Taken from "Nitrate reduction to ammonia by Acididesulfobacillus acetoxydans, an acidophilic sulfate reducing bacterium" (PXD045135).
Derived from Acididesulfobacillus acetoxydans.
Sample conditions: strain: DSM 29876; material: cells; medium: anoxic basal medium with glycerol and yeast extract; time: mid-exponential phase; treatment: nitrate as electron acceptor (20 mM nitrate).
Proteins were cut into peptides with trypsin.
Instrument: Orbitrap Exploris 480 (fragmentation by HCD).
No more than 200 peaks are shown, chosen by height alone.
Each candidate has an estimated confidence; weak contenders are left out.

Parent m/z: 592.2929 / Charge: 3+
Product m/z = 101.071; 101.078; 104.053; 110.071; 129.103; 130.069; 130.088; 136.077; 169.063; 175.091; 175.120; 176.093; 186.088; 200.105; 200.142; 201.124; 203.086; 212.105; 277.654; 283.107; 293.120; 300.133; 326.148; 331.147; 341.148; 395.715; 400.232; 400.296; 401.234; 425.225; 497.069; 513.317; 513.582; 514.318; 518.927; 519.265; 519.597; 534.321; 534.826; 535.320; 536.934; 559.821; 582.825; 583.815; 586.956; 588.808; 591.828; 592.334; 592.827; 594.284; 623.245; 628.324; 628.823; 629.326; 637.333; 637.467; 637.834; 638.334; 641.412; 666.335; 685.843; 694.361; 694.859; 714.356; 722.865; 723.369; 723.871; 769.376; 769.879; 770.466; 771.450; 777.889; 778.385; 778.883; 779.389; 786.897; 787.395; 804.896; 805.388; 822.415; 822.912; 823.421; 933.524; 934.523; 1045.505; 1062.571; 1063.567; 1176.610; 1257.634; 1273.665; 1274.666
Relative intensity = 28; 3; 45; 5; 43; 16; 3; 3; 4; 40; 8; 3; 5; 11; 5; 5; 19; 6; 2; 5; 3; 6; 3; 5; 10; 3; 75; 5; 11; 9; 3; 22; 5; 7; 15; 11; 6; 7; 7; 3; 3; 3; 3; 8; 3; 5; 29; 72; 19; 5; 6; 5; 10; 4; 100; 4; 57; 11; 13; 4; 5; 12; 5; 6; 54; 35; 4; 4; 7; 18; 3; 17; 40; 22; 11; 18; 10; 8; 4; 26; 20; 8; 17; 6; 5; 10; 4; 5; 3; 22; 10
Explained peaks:
imm(Q): 101.071
imm(M): 104.053
imm(Y): 136.077
a2: 175.091
y1: 175.120
a2 iso1: 176.093
int QG: 186.088
int AQ: 200.105
b2: 203.086
int NP: 212.105
int QGN: 300.133
int NPN: 326.148
b3: 331.147
int PNE: 341.148
y4: 400.232
y4 iso1: 401.234
y5: 513.317
y5 iso1: 514.318
y10²⁺: 588.808
y11-H2O²⁺: 628.324
y11-NH3²⁺: 628.823
y11-NH3²⁺ iso1: 629.326
y11²⁺: 637.333
y11²⁺ iso1: 637.834
y11²⁺ iso2: 638.334
y6: 641.412
y12-NH3²⁺: 685.843
y12²⁺: 694.361
y12²⁺ iso1: 694.859
y13-NH3²⁺: 714.356
y13²⁺: 722.865
y13²⁺ iso1: 723.369
y13²⁺ iso2: 723.871
y7: 770.466
y14-H2O²⁺: 777.889
y14-NH3²⁺: 778.385
y14-NH3²⁺ iso1: 778.883
y14-NH3²⁺ iso2: 779.389
y14²⁺: 786.897
y14²⁺ iso1: 787.395
y15²⁺: 822.415
y15²⁺ iso1: 822.912
y15²⁺ iso2: 823.421
y8: 933.524
y8 iso1: 934.523
y9: 1062.571
y9 iso1: 1063.567
y10: 1176.610
y11: 1273.665
y11 iso1: 1274.666
Proposed peptide: MAQGNPNEYEKLPGAR
Probability correct: 0.99
Also possible: none in contention
Mass error: +5.7 ppm
Intensity explained: 71%
Bonds covered: 13 of 15
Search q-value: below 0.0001
Protein match: 4-hydroxy-tetrahydrodipicolinate reductase (dapB, A0A8S0Y3X2)
Residues the ladder does not order: P13-A15